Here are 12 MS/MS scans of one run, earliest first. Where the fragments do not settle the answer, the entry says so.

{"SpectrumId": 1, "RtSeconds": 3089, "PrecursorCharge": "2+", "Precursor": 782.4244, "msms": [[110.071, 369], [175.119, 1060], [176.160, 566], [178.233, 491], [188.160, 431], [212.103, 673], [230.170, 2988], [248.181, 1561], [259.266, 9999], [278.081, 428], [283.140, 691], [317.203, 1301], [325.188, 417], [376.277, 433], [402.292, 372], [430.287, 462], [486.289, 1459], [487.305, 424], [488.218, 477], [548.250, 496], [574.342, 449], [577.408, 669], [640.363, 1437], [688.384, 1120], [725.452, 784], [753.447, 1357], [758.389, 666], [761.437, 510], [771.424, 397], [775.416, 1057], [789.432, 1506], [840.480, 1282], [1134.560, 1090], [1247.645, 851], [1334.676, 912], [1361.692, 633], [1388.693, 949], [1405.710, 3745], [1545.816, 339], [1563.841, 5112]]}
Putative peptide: (tmt)-SLGSNTPINM(diox)IR
Probability: 90%
Alternatives: n/a
Mods: a TMT 6/10/11-plex tag on the N-terminus and dioxidation on M10
Molecular formula: C62[13C]4H115N18[15N]O22S
Calculated mass: 1562.8289 Da
Precursor mass error: +3.4 ppm
Intensity explained: 42%
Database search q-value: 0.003
Measured neutral mass: 1562.834 Da
Peak labels: y1 at 175.119, tag ion at 230.170, b1 at 317.203, int PIN at 325.188, a2 at 402.292, b2 at 430.287, b3 at 487.305, int PINM(diox) at 488.218, y4-NH3 at 548.250, b4 at 574.342, b5 at 688.384, y6-NH3 at 758.389, a6 at 761.437, b6-H2O at 771.424, y6 at 775.416, b6 at 789.432, y10 at 1134.560, y11 at 1247.645, precursor at 1563.841

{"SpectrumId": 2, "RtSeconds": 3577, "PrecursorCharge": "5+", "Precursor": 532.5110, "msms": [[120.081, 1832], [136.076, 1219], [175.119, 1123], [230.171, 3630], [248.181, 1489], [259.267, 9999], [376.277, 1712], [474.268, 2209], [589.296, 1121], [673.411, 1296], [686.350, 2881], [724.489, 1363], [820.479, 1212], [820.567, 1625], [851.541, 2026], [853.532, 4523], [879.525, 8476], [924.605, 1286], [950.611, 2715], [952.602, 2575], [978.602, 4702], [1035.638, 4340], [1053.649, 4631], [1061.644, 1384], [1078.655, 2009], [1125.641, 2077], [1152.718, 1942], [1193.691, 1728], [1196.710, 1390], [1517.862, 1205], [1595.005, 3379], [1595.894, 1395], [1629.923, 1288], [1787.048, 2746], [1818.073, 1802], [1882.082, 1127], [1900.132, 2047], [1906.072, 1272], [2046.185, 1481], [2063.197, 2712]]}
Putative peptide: (tmt)-K(tmt)HEVTVFSIK(tmt)DPN(deam)LADR selected as M+1
Probability: 70%
Alternatives: n/a
Measured neutral mass: 2657.519 Da (M+1 peak)
Peak labels: immonium F at 120.081, y1 at 175.119, tag ion at 230.171, y4 at 474.268, y5 at 589.296, int SIK(tmt)D at 673.411, y6 at 686.350, b2 at 724.489, b3 at 853.532, a4 at 924.605, b4 at 952.602, b5-H2O at 1035.638, b5 at 1053.649, b6 at 1152.718

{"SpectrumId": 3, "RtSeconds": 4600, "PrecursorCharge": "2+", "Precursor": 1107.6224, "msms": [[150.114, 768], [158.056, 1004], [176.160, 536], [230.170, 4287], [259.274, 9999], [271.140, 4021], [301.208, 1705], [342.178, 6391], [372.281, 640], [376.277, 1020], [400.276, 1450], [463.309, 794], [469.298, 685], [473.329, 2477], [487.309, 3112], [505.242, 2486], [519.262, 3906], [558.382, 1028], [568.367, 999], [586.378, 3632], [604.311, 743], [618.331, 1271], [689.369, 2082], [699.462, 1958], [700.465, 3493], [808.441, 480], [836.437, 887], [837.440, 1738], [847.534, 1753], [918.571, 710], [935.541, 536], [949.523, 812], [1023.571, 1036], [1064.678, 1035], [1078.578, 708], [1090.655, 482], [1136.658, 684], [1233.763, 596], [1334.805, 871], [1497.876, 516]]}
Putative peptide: (tmt)-SSDVAFLQLSGGSTGLSK(tmt) selected as M+2
Probability: 85%
Alternatives: n/a
Mods: a TMT 6/10/11-plex tag on the N-terminus and a TMT 6/10/11-plex tag on K18
Molecular formula: C91[13C]8H164N22[15N]2O32
Calculated mass: 2211.2153 Da
Intensity explained: 26%
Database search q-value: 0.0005
Measured neutral mass: 2213.230 Da (M+2 peak)
Peak labels: tag ion at 230.170, y1 at 376.277, y2 at 463.309, b3 at 519.262, y3-H2O at 558.382, b4 at 618.331, b5 at 689.369, a6 at 808.441, b6 at 836.437, b6 M+1 at 837.440, y8 at 935.541, b7 at 949.523

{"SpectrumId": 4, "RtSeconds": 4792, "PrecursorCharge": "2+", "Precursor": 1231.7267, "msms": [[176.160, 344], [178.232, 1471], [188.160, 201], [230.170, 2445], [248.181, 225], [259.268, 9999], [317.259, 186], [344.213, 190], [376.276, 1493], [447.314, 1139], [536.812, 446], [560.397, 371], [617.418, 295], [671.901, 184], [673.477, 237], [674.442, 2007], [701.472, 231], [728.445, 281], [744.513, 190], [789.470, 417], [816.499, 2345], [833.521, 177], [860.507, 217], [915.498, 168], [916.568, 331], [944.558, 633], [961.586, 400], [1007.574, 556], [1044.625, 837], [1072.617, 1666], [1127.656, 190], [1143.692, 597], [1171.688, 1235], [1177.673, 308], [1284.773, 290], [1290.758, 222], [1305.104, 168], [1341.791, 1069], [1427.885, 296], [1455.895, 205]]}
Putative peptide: (tmt)-NK(tmt)DQQVLGLFADGGLAK(tmt) selected as M+1
Probability: 99%
Alternatives: n/a
Mods: a TMT 6/10/11-plex tag on the N-terminus, a TMT 6/10/11-plex tag on K2 and a TMT 6/10/11-plex tag on K17
Molecular formula: C102[13C]12H188N25[15N]3O31
Calculated mass: 2460.4309 Da
Intensity explained: 56%
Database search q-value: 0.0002
Measured neutral mass: 2461.439 Da (M+1 peak)
Peak labels: tag ion at 230.170, b1 at 344.213, y1 at 376.276, y2 at 447.314, y3 at 560.397, y4 at 617.418, a2 at 673.477, y5 at 674.442, b2 at 701.472, y6 at 789.470, b3 at 816.499, y7 at 860.507, a4 at 916.568, b4 at 944.558, y8 at 1007.574, a5 at 1044.625, b5 at 1072.617, a6 at 1143.692, b6 at 1171.688, y10 at 1177.673, b7 at 1284.773, y11 at 1290.758, b8 at 1341.791

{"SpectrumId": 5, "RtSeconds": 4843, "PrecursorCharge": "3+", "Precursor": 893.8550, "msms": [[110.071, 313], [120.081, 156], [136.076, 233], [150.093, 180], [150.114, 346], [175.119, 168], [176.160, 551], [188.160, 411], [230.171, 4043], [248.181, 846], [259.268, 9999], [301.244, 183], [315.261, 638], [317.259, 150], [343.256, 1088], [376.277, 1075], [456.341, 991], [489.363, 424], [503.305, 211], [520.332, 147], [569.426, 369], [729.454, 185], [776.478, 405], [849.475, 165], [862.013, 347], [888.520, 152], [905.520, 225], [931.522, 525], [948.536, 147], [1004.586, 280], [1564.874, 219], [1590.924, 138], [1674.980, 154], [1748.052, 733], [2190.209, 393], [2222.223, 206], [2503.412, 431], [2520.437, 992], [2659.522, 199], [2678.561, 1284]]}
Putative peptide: (tmt)-LLLC(cam)SDGLTNK(tmt)VEGTELK(tmt) selected as M+2
Probability: 95%
Alternatives: n/a
Mods: a TMT 6/10/11-plex tag on the N-terminus, carbamidomethylation on C4, a TMT 6/10/11-plex tag on K11 and a TMT 6/10/11-plex tag on K18
Molecular formula: C109[13C]12H208N25[15N]3O36S
Calculated mass: 2676.5340 Da
Intensity explained: 35%
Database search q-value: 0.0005
Measured neutral mass: 2678.543 Da (M+2 peak)
Peak labels: tag ion at 230.171, a1 at 315.261, b1 at 343.256, y1 at 376.277, b2 at 456.341, y2 at 489.363, b3 at 569.426, b4 at 729.454, y5 at 776.478, y6 at 905.520, b6 at 931.522, y7 at 1004.586, y16 at 2222.223

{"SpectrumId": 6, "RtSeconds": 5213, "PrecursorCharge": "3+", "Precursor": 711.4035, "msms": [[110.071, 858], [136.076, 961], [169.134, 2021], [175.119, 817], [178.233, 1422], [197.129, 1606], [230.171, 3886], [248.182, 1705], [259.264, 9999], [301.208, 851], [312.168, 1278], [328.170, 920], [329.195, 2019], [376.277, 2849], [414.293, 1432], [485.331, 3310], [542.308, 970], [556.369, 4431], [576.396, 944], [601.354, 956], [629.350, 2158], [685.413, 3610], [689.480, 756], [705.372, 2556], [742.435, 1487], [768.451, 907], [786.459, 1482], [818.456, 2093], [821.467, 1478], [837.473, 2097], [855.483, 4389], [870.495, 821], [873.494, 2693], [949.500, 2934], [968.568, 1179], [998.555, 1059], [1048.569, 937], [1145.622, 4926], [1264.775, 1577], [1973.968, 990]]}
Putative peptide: (tmt)-AIAAETSLPVMLYNVPGR selected as M+1
Probability: 99%
Alternatives: n/a
Mods: a TMT 6/10/11-plex tag on the N-terminus
Molecular formula: C93[13C]4H160N23[15N]O27S
Calculated mass: 2130.1710 Da
Intensity explained: 63%
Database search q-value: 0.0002
Measured neutral mass: 2131.189 Da (M+1 peak)
Peak labels: immonium Y at 136.076, int PV-CO at 169.134, y1 at 175.119, int PV at 197.129, tag ion at 230.171, b1 at 301.208, y3-NH3 at 312.168, int PVM at 328.170, y3 at 329.195, b2 at 414.293, b3 at 485.331, y5 at 542.308, b4 at 556.369, b5 at 685.413, y6 at 705.372, b6-H2O at 768.451, b6 at 786.459, y7 at 818.456, b7-H2O at 855.483, b7 at 873.494, y8 at 949.500, b8-H2O at 968.568, y9 at 1048.569, y10 at 1145.622

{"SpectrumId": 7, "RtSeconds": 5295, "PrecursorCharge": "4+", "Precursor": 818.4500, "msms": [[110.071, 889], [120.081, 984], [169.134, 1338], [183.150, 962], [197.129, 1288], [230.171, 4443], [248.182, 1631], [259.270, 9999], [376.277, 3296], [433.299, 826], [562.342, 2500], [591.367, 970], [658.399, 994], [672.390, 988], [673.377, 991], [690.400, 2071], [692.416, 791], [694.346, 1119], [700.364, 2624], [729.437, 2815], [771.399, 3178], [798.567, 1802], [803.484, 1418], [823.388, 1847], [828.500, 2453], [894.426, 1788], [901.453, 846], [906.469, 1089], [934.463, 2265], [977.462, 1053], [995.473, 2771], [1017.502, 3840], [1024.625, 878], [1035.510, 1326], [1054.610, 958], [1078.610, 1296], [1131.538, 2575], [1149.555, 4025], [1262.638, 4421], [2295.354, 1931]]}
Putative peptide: (tmt)-LVSEAVPVPVIASGGAGN(deam)AQHM(ox)LEAFTK(tmt) selected as M+2
Probability: 25%
Alternatives: (tmt)-LVSEAVPVPVIASGGAGNAQHM(ox)LEAFTK(tmt) selected as M+3 (25%); (tmt)-LVSEAVPVPVIASGGAGNAQ(deam)HM(ox)LEAFTK(tmt) selected as M+2 (10%)
Measured neutral mass: 3269.771 Da (M+2 peak)
Peak labels (best match): immonium H at 110.071, immonium F at 120.081, tag ion at 230.171, y1 at 376.277, b4 at 658.399, b5 at 729.437, b6 at 828.500, b8 at 1024.625

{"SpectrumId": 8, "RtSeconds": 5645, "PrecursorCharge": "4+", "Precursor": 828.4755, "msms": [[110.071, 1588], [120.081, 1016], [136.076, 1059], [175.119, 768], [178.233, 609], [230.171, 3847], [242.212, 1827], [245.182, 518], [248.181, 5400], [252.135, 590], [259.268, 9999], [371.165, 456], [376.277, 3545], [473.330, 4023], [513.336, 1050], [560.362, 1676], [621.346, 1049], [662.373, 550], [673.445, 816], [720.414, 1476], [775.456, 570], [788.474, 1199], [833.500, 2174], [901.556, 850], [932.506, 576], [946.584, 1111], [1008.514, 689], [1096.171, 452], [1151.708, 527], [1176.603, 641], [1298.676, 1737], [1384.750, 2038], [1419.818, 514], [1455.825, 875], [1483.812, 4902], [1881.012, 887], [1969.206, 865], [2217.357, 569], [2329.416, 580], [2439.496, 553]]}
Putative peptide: (tmt)-IAHSTLLGM(ox)TNVPATQLAETLIDISPK(tmt) selected as M+2
Probability: 90%
Alternatives: n/a
Mods: a TMT 6/10/11-plex tag on the N-terminus, oxidation on M9 and a TMT 6/10/11-plex tag on K27
Molecular formula: C141[13C]8H252N34[15N]2O45S
Calculated mass: 3307.8467 Da
Intensity explained: 43%
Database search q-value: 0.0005
Measured neutral mass: 3309.873 Da (M+2 peak)
Peak labels: immonium H at 110.071, tag ion at 230.171, y1 at 376.277, y2 at 473.330, y3 at 560.362, y4 at 673.445, y5 at 788.474, y6 at 901.556, b16-NH3++ at 932.506, b11 at 1384.750, b12-CH4SO at 1419.818, a12 at 1455.825, b12 at 1483.812, b16 at 1881.012

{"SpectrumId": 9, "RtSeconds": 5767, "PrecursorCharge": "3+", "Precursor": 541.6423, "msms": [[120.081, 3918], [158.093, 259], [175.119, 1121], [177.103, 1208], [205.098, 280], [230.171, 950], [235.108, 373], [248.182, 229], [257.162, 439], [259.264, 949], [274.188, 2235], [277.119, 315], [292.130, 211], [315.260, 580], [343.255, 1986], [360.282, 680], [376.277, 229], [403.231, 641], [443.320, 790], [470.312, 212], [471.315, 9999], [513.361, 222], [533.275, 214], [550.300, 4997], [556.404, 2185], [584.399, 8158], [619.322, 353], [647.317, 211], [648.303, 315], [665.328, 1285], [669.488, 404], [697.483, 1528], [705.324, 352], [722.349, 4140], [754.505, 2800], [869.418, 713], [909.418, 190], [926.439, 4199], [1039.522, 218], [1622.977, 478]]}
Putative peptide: (tmt)-IQLIGFGN(deam)FEVR
Probability: 99%
Alternatives: n/a
Mods: a TMT 6/10/11-plex tag on the N-terminus and deamidation on N8
Molecular formula: C73[13C]4H120N17[15N]O20
Calculated mass: 1621.9031 Da
Precursor mass error: +1.2 ppm
Intensity explained: 94%
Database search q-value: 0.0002
Measured neutral mass: 1621.905 Da
Peak labels: immonium F at 120.081, y1-NH3 at 158.093, y1 at 175.119, int GF-CO at 177.103, int GF at 205.098, tag ion at 230.171, y2-NH3 at 257.162, y2 at 274.188, int FE at 277.119, a1 at 315.260, b1 at 343.255, y3 at 403.231, a2 at 443.320, b2 at 471.315, y4-NH3 at 533.275, y4 at 550.300, a3 at 556.404, b3 at 584.399, y5-H2O at 647.317, y5-NH3 at 648.303, y5 at 665.328, a4 at 669.488, b4 at 697.483, y6-NH3 at 705.324, y6 at 722.349, b5 at 754.505, y7 at 869.418, y8-NH3 at 909.418, y8 at 926.439, y9 at 1039.522

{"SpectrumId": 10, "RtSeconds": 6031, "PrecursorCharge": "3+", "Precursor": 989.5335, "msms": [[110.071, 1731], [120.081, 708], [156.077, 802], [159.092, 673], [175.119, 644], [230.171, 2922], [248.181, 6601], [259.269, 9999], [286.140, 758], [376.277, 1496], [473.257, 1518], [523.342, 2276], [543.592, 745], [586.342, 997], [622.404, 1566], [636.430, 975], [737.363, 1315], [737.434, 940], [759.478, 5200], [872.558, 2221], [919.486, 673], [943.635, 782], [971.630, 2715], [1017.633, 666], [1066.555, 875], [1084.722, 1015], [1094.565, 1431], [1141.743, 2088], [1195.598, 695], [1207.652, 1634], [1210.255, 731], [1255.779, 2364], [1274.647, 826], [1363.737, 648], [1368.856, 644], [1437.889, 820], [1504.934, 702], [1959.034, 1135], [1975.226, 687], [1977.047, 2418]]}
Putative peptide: (tmt)-K(tmt)GDIVIGNLSWQ(deam)EFSAVSESALR selected as M+1
Probability: 75%
Alternatives: n/a
Measured neutral mass: 2965.579 Da (M+1 peak)
Peak labels: immonium F at 120.081, immonium W at 159.092, y1 at 175.119, tag ion at 230.171, int GDI at 286.140, b3 at 759.478, b4 at 872.558, y9 at 919.486, a5 at 943.635, b5 at 971.630, y10 at 1066.555, b6 at 1084.722, b7 at 1141.743, y11 at 1195.598, b8 at 1255.779, b9 at 1368.856, b10-H2O at 1437.889

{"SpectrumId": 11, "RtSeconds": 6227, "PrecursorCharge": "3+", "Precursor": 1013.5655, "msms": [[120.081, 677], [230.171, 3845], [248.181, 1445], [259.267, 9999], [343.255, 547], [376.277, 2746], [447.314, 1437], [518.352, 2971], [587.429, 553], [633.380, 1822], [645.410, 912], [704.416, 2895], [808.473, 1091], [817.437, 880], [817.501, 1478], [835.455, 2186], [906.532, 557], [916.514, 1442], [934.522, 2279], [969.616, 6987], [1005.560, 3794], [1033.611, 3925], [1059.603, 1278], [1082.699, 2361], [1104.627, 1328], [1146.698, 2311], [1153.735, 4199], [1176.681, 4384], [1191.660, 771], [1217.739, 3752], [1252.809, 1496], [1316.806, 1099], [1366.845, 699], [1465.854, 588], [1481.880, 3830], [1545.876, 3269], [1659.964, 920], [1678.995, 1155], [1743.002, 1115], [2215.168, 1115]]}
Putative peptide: (tmt)-IQYGGSVAVSGLTGGGEVPATVYPFILR selected as M+1
Probability: 90%
Alternatives: n/a
Mods: a TMT 6/10/11-plex tag on the N-terminus
Molecular formula: C137[13C]4H222N33[15N]O40
Calculated mass: 3036.6487 Da
Intensity explained: 27%
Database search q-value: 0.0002
Measured neutral mass: 3037.675 Da (M+1 peak)
Peak labels: immonium F at 120.081, tag ion at 230.171, b1 at 343.255, y5 at 645.410, y6 at 808.473, b6-H2O at 817.437, b6 at 835.455, a7 at 906.532, b7-H2O at 916.514, b7 at 934.522, b8 at 1005.560, b9 at 1104.627, y10 at 1176.681, b10 at 1191.660

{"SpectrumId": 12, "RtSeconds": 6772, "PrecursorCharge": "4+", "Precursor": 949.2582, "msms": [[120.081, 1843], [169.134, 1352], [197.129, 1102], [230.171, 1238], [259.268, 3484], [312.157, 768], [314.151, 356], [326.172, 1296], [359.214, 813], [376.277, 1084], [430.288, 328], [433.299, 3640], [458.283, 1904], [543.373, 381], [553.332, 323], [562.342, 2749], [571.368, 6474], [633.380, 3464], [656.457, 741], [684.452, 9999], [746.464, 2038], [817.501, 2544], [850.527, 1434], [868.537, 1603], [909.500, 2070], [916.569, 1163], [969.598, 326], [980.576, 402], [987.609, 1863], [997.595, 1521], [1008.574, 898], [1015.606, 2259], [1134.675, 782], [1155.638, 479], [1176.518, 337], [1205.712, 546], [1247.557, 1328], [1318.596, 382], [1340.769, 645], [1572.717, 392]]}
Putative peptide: (tmt)-EVLIPSFPVEPVDTTGAGDTFNAAFAVALAEGK(tmt) selected as M+2
Probability: 70%
Alternatives: (tmt)-EVLIPSFPVEPVDTTGAGDTFN(deam)AAFAVALAEGK(tmt) selected as M+1 (30%)
Measured neutral mass: 3793.004 Da (M+2 peak)
Peak labels (best match): immonium F at 120.081, int PV-CO at 169.134, int PV at 197.129, tag ion at 230.171, int PVD at 312.157, int PVE at 326.172, b1 at 359.214, y1 at 376.277, a2 at 430.288, y2 at 433.299, b2 at 458.283, a3 at 543.373, y3 at 562.342, b3 at 571.368, y4 at 633.380, a4 at 656.457, b4 at 684.452, y5 at 746.464, y6 at 817.501, b6-H2O at 850.527, b6 at 868.537, y7 at 916.569, y8-H2O at 969.598, y8 at 987.609, b7-H2O at 997.595, b7 at 1015.606, y9 at 1134.675, y10 at 1205.712, b10 at 1340.769

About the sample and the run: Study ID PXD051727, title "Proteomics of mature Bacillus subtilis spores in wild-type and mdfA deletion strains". The sample was prepared from Bacillus subtilis PY79. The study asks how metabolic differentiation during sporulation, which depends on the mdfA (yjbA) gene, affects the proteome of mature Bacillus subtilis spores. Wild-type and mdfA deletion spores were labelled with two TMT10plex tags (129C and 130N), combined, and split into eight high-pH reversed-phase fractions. Sample conditions: strain: PY79; material: mature spores; extract: high pH reversed-phase peptide fraction; fraction: 6. Digestion enzyme: trypsin. The instrument in this experiment was Orbitrap Fusion.